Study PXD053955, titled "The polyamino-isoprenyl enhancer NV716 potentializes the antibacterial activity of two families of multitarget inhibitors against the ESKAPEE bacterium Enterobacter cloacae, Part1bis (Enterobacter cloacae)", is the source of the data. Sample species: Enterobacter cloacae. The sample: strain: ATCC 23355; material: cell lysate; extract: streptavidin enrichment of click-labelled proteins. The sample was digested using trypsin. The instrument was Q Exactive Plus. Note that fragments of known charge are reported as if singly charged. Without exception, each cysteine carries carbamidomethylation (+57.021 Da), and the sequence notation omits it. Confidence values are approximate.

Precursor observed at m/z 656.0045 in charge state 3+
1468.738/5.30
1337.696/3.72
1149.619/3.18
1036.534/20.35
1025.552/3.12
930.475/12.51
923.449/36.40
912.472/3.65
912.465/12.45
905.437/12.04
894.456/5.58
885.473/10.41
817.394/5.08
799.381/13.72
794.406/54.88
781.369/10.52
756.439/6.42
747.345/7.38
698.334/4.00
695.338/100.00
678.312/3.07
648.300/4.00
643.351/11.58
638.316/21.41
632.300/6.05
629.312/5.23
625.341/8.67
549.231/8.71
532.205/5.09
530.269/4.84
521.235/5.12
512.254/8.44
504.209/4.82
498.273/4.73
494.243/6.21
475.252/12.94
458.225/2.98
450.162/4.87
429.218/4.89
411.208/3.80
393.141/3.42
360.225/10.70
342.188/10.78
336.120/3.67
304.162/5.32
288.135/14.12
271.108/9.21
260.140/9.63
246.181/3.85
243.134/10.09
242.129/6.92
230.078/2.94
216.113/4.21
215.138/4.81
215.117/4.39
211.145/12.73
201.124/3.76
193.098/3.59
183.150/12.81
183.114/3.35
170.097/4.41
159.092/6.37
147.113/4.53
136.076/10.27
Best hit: WTPIMSTLLEVGYDNVK
Assignment confidence: firm, 99%
Mods: none
Molecular formula: C90H140N20O27S
Share of listed intensity explained: 76%
What each peak is: 147.113 = y(1), 246.181 = y(2), 360.225 = y(3), 475.252 = y(4), 638.316 = y(5), 695.338 = y(6), 794.406 = y(7), 923.449 = y(8), 1036.534 = y(9), 1149.619 = y(10), 1337.696 = y(12), 1468.738 = y(13), 288.135 = b(2), 498.273 = b(4), 629.312 = b(5), 817.394 = b(7), 930.475 = b(8), 458.225 = y(4)-NH3, 678.312 = y(6)-NH3, 905.437 = y(8)-H2O, 698.334 = b(6)-H2O, 799.381 = b(7)-H2O, 912.465 = b(8)-H2O, 1025.552 = b(9)-H2O, 260.140 = a(2), 183.150 = internal-PI-CO, 211.145 = internal-PI, 215.138 = internal-TL, 230.078 = internal-DN, 243.134 = internal-LE, 336.120 = internal-GYD, 342.188 = internal-PIM, 393.141 = internal-YDN, 429.218 = internal-PIMS, 450.162 = internal-GYDN, 530.269 = internal-PIMST, 643.351 = internal-PIMSTL, 136.076 = immonium Y, 159.092 = immonium W